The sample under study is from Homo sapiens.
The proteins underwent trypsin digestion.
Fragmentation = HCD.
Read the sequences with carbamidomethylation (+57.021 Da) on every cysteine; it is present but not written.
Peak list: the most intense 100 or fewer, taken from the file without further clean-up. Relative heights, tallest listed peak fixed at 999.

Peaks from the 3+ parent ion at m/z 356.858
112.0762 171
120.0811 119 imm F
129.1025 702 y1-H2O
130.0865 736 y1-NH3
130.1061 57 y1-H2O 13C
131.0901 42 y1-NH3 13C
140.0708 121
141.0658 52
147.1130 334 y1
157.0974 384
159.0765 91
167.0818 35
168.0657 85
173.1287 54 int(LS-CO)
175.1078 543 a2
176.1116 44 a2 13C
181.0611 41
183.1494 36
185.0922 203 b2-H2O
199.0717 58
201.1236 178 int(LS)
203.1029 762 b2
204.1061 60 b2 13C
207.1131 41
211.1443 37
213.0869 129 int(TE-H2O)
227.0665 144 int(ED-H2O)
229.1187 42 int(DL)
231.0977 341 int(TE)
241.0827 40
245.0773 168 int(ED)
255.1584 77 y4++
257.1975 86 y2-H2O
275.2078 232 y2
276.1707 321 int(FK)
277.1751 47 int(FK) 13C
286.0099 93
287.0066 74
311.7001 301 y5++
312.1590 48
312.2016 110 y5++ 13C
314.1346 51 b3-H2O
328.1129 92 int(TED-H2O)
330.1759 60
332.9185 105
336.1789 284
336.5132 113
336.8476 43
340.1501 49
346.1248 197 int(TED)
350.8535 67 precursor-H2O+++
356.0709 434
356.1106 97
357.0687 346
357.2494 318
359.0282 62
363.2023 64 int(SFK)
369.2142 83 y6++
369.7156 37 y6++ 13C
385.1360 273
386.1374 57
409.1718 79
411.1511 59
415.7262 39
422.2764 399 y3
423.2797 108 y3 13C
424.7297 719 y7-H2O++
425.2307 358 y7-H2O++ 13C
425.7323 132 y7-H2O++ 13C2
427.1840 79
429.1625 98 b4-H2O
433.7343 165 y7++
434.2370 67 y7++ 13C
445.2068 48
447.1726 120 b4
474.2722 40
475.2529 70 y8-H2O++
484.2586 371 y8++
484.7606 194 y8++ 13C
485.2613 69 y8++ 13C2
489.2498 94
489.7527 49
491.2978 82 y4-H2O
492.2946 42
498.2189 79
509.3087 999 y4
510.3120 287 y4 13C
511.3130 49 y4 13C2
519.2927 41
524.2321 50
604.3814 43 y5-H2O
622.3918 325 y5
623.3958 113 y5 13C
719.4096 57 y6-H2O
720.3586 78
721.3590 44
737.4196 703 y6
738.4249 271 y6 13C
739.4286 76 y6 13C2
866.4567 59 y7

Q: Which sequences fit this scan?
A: TTEDLSFKK
Match confidence: 99%